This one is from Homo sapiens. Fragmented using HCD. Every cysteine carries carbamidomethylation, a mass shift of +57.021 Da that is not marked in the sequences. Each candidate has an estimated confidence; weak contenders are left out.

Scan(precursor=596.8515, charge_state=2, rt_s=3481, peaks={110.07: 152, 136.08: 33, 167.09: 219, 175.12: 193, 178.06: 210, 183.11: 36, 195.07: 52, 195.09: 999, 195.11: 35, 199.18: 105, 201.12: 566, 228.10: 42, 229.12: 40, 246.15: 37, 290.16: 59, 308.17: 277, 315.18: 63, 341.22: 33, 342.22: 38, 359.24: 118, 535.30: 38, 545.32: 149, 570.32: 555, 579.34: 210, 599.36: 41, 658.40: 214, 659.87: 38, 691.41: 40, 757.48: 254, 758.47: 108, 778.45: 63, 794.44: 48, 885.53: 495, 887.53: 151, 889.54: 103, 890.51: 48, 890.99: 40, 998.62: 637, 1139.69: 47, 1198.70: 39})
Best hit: GHLQVLWLAR, almost certain, 99%
Elemental formula: C56H89N17O12
Calculated mass: 1191.6877 Da
Share of listed intensity explained: 59%
Bond coverage: 8 of 9
Protein match: Leucine-rich repeat-containing protein 56 (LRRC56, Q8IYG6)
Location: 116-125
Organism: Homo sapiens
Observed mass: 1191.688 Da
Peak labels: immonium H at 110.07 | a2 at 167.09 | y1 at 175.12 | b2 at 195.09 | y2 at 246.15 | b3-H2O at 290.16 | b3 at 308.17 | int LQV at 341.22 | y3-NH3 at 342.22 | y3 at 359.24 | b5 at 535.30 | y4 at 545.32 | y5 at 658.40 | y6 at 757.48 | y7 at 885.53 | y8 at 998.62